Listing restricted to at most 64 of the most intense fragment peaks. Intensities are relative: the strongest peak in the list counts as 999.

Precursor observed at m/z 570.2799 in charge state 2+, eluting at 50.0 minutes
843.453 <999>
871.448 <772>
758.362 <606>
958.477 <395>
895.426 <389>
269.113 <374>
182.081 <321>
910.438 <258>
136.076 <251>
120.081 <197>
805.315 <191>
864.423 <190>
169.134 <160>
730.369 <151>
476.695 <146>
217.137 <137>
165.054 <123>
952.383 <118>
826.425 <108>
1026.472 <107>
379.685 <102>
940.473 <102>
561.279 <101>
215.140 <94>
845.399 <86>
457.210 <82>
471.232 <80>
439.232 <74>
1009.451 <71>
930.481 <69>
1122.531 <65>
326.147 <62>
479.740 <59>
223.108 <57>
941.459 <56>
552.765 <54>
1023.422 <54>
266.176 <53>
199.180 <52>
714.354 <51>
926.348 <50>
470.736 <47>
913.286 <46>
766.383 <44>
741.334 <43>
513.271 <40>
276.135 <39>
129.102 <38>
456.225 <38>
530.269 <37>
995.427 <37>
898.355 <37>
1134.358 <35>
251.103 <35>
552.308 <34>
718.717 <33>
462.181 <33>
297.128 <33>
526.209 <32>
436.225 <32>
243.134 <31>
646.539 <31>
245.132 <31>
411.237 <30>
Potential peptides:
  LMERNNLSY [almost certain]
Calculated monoisotopic mass: 1138.5441 Da
Explained intensity: 65%
Bonds covered: 7 of 8
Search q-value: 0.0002
Taxon: Homo sapiens
Measured neutral mass: 1138.545 Da
Order not fixed by the main ion series: none
Ions assigned:
182.081	y1
269.113	y2
766.383	y6
895.426	y7
1026.472	y8
245.132	b2
530.269	b4
758.362	b6
379.685	b6^2
871.448	b7
436.225	b7^2
958.477	b8
479.740	b8^2
251.103	y2-H2O
1009.451	y8-NH3
741.334	b6-NH3
940.473	b8-H2O
941.459	b8-NH3
470.736	b8-H2O^2
471.232	b8-NH3^2
217.137	a2
730.369	a6
843.453	a7
930.481	a8
561.279	p-H2O^2
136.076	immonium Y

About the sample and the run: The analysed material came from Homo sapiens. Sample details: material: primary tumor tissue (colon); clinical group: colorectal adenocarcinoma; extract: HLA class I peptides (W6/32 immunoprecipitation). These are peptides measured without any protease digest. What were the spectra measured on? Orbitrap Ascend.